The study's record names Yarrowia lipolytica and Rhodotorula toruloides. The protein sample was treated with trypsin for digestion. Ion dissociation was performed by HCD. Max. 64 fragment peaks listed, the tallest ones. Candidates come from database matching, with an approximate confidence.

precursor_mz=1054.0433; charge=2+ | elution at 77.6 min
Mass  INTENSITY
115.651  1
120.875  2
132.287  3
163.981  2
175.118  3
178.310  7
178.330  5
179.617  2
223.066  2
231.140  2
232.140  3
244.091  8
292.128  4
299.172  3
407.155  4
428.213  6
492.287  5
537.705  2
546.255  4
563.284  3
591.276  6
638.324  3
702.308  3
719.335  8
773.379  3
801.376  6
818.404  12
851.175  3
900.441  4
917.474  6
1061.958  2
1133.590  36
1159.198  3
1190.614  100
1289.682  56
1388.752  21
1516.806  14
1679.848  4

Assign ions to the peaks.
175.118 y1
232.140 y2
492.287 y4
1133.590 y10
1190.614 y11
1289.682 y12
1388.752 y13
1516.806 y14
299.172 b3
428.213 b4
591.276 b5
719.335 b6
818.404 b7
917.474 b8
702.308 b6-17
801.376 b7-17
900.441 b8-17
563.284 a5
244.091 NE internal
292.128 YQ internal
407.155 NEY internal

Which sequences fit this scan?
ALNEYQVVGPSTNLEFLGR (0.99)

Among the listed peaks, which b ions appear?
b3, b4, b5, b6, b7 and b8.